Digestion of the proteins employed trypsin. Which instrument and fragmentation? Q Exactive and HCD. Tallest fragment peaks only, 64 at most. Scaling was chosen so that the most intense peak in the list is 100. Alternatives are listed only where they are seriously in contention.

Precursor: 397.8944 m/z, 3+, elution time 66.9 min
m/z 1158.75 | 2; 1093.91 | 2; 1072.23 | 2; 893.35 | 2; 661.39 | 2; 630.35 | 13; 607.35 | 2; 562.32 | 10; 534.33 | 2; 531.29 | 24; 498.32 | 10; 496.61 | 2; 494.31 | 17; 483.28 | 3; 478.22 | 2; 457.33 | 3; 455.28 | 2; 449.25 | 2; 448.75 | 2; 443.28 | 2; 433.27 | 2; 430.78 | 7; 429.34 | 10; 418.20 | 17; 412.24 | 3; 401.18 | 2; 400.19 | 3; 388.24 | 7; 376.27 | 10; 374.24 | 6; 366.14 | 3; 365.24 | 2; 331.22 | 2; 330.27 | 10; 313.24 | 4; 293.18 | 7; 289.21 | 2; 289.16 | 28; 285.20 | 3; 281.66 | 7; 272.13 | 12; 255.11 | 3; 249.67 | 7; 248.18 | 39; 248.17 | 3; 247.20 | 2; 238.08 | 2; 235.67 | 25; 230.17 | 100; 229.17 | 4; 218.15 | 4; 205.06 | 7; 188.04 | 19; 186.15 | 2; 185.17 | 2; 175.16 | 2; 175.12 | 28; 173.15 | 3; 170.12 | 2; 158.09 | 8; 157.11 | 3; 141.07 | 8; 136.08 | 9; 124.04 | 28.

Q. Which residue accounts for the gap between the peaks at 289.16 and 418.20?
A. The difference is 129.04, which corresponds to glutamate (E), residue mass 129.04.

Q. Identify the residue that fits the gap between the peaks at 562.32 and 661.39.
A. The spacing of 99.07 matches valine (V), whose residue mass is 99.07.

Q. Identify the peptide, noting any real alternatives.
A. GM(+15.99)K(+229.16)VIENR
Estimated probability: 0.99

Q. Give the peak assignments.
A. y(1) (175.12), y(2) (289.16), y(3) (418.20), y(4) (531.29), y(5) (630.35), y(6)++ (494.31), b(2) (205.06), b(3) (562.32), b(3)++ (281.66), b(4) (661.39), y(1)-H2O (157.11), y(1)-NH3 (158.09), y(2)-NH3 (272.13), y(3)-H2O (400.19), y(3)-NH3 (401.18), b(2)-CH4SO (141.07), b(3)-CH4SO (498.32), a(3) (534.33), whole tag (230.17)

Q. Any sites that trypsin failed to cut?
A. Number missed: 1, directly after K3.

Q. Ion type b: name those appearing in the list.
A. b2, b3 and b4.